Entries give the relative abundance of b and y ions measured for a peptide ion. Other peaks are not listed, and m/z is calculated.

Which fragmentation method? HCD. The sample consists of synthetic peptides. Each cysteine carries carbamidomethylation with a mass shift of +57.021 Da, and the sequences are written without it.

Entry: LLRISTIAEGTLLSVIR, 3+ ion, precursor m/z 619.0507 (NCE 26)
• 587.388	1000 [y5]
• 474.303	750 [y4]
• 858.541	370 [y8]
• 797.524	360 [b7]
• 868.561	300 [b8]
• 700.472	290 [y6]
• 578.340	220 [b11++]
• 684.440	220 [b6]
• 997.604	180 [b9]
• 801.519	160 [y7]
• 1155.673	160 [b11]
• 987.583	140 [y9]
• 387.271	130 [y3]
• 499.306	110 [b9++]
• 527.816	110 [b10++]
• 175.119	90 [y1]
• 288.203	90 [y2]
• 434.784	80 [b8++]
• 1054.625	80 [b10]
• 1058.620	80 [y10]
• 227.175	70 [b2]
• 494.295	50 [y9++]
• 1268.757	50 [b12]
• 342.724	40 [b6++]
• 399.266	40 [b7++]
• 350.739	30 [y6++]
• 401.263	30 [y7++]
• 496.361	30 [b4]
• 691.424	30 [b13++]
• 383.277	20 [b3]

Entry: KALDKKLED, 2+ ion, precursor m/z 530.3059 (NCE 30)
• 463.787	1000 [b8++]
• 931.509	600 [y8]
• 860.472	570 [y7]
• 632.361	410 [y5]
• 428.250	300 [b4]
• 466.258	280 [y8++]
• 200.139	230 [b2]
• 504.266	230 [y4]
• 747.388	220 [y6]
• 797.524	180 [b7]
• 684.440	150 [b6]
• 263.087	140 [y2]
• 556.345	140 [b5]
• 430.740	120 [y7++]
• 134.045	90 [y1]
• 399.266	80 [b7++]
• 313.223	70 [b3]

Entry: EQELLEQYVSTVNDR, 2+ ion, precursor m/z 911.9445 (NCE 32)
• 1210.570	1000 [y10]
• 691.337	850 [y6]
• 1081.527	750 [y9]
• 953.469	710 [y8]
• 1323.654	640 [y11]
• 790.405	580 [y7]
• 387.151	500 [b3]
• 175.119	440 [y1]
• 258.108	380 [b2]
• 404.189	210 [y3]
• 604.305	200 [y5]
• 500.235	180 [b4]
• 1436.738	170 [y12]
• 503.257	150 [y4]
• 1565.781	150 [y13]
• 290.146	90 [y2]
• 613.319	70 [b5]
• 742.362	70 [b6]

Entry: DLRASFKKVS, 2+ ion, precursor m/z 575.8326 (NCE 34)
• 523.311	1000 [b9++]
• 473.777	640 [b8++]
• 818.452	450 [b7]
• 518.319	170 [y9++]
• 333.213	150 [y3]
• 205.118	120 [y2]
• 690.357	120 [b6]
• 106.050	80 [y1]
• 456.257	70 [b4]
• 946.547	70 [b8]
• 543.289	50 [b5]
• 229.118	40 [b2]
• 385.219	40 [b3]
• 409.730	20 [b7++]
• 461.308	10 [y4]

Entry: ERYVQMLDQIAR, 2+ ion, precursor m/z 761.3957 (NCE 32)
• 487.299	1000 [y4]
• 1035.493	840 [b8]
• 696.874	810 [y11++]
• 175.119	450 [y1]
• 1236.641	320 [y10]
• 974.509	290 [y8]
• 846.450	220 [y7]
• 1163.551	210 [b9]
• 1073.577	190 [y9]
• 286.151	180 [b2]
• 715.410	150 [y6]
• 1347.673	140 [b11]
• 602.326	130 [y5]
• 807.382	120 [b6]
• 676.341	100 [b5]
• 920.466	90 [b7]
• 246.156	80 [y2]
• 1276.635	70 [b10]
• 548.283	60 [b4]
• 359.240	40 [y3]
• 518.250	40 [b8++]
• 404.195	30 [b6++]
• 449.214	30 [b3]
• 460.737	30 [b7++]
• 582.279	30 [b9++]
• 638.821	20 [b10++]

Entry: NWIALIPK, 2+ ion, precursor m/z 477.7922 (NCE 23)
• 654.455	1000 [y6]
• 301.130	490 [b2]
• 541.371	440 [y5]
• 244.166	300 [y2]
• 414.214	160 [b3]
• 420.771	120 [y7++]
• 357.250	70 [y3]
• 470.334	60 [y4]
• 598.335	50 [b5]
• 485.251	40 [b4]
• 711.419	30 [b6]
• 840.534	30 [y7]
• 147.113	20 [y1]

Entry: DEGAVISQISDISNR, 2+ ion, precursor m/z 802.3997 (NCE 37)
• 302.098	1000 [b3]
• 1019.512	790 [y9]
• 373.135	750 [b4]
• 1132.596	540 [y10]
• 489.278	500 [y4]
• 245.077	340 [b2]
• 691.337	310 [y6]
• 175.119	230 [y1]
• 804.421	220 [y7]
• 376.194	170 [y3]
• 1231.664	150 [y11]
• 472.204	140 [b5]
• 932.480	130 [y8]
• 604.305	80 [y5]
• 289.162	50 [y2]
• 585.288	20 [b6]
• 1302.701	20 [y12]
• 1359.723	20 [y13]
• 616.336	10 [y11++]

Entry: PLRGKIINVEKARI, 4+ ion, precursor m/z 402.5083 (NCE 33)
• 487.335	1000 [y4]
• 359.240	662 [y3]
• 616.378	635 [y5]
• 503.991	419 [y13+++]
• 466.296	311 [y12+++]
• 552.362	270 [b5]
• 415.248	230 [y7++]
• 446.790	189 [b8++]
• 471.790	176 [y8++]
• 715.446	162 [y6]
• 276.684	149 [b5++]
• 829.489	149 [y7]
• 389.769	135 [b7++]
• 665.446	135 [b6]
• 333.227	122 [b6++]
• 496.324	108 [b9++]
• 288.203	68 [y2]
• 358.227	68 [y6++]
• 778.530	68 [b7]
• 244.171	54 [y4++]
• 367.245	54 [b3]
• 492.644	54 [b13+++]
• 528.332	54 [y9++]
• 132.102	41 [y1]
• 211.144	27 [b2]
• 298.196	27 [b8+++]
• 308.692	27 [y5++]
• 892.573	27 [b8]
• 184.126	14 [b3++]
• 942.573	14 [y8]

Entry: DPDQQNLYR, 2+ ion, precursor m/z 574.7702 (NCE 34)
• 693.368	1000 [y5]
• 565.309	940 [y4]
• 338.182	910 [y2]
• 213.087	800 [b2]
• 821.426	800 [y6]
• 936.453	770 [y7]
• 517.257	700 [y8++]
• 175.119	610 [y1]
• 328.114	610 [b3]
• 451.266	410 [y3]
• 456.173	250 [b4]
• 584.231	90 [b5]
• 411.217	40 [y6++]
• 698.274	40 [b6]
• 811.358	40 [b7]
• 468.730	20 [y7++]
• 1033.506	20 [y8]

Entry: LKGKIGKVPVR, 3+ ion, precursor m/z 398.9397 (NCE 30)
• 371.240	1000 [y3]
• 541.364	960 [y10++]
• 477.316	870 [y9++]
• 655.425	510 [y6]
• 186.124	460 [y3++]
• 470.309	320 [y4]
• 768.509	280 [y7]
• 175.119	160 [y1]
• 299.208	150 [b3]
• 384.758	100 [y7++]
• 412.789	90 [b8++]
• 242.186	80 [b2]
• 598.404	80 [y5]
• 448.806	70 [y8++]
• 427.303	60 [b4]
• 953.625	50 [y9]
• 235.658	30 [y4++]

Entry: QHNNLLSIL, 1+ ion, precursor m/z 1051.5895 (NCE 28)
• 720.379	1000 [b6]
• 920.495	677 [b8]
• 607.295	597 [b5]
• 807.411	452 [b7]
• 266.125	242 [b2]
• 380.168	210 [b3]
• 494.211	210 [b4]
• 923.531	97 [y8]
• 786.472	32 [y7]